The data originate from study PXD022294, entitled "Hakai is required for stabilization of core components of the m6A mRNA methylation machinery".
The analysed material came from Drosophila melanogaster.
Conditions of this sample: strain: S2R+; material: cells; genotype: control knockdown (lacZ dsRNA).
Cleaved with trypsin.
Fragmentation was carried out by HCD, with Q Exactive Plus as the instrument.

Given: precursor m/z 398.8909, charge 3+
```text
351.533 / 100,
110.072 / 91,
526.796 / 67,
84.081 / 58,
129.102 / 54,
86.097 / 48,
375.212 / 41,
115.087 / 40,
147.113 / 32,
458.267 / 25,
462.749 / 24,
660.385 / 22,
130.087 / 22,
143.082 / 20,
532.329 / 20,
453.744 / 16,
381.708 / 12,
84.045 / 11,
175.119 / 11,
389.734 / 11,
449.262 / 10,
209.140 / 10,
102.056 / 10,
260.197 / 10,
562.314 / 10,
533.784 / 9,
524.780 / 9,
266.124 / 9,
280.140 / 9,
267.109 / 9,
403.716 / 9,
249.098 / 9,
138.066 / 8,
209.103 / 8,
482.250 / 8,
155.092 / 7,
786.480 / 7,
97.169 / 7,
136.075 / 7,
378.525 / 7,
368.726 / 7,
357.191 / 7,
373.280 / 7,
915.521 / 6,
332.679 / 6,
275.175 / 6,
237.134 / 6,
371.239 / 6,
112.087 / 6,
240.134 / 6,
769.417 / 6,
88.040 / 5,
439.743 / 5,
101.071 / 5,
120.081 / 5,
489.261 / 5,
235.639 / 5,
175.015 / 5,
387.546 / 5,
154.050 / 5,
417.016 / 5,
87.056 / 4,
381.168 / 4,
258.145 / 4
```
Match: AAHEQLRLEK (firm, 99%)
Modifications: none
Formula: C51H87N17O16
Calculated mass: 1193.6517 Da
Explained intensity: 68%
Bond coverage: 6 of 9
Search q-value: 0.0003
Source protein: Protein lava lamp (lva, Q8MSS1)
Residues: 1294-1303
Protein's organism: Drosophila melanogaster
Observed mass: 1193.651 Da
Order not shown by the fragments: Q5-R7, L8-E9
What each peak is:
- imm. E-H2O, 84.05
- imm. K-NH3, 84.08
- imm. L/I, 86.10
- imm. Q, 101.07
- imm. E, 102.06
- imm. H, 110.07
- imm. R-NH3, 112.09
- a2, 115.09
- y1-H2O, 129.10
- y1-NH3, 130.09
- b2, 143.08
- y1, 147.11
- y2-H2O, 258.15
- b3, 280.14
- y8^3+, 351.53
- y9^3+, 375.21
- b7^2+, 403.72
- y7-H2O^2+, 449.26
- y7^2+, 458.27
- b9^2+, 524.78
- y8^2+, 526.80
- y9^2+, 562.31
- y6, 786.48
- y7, 915.52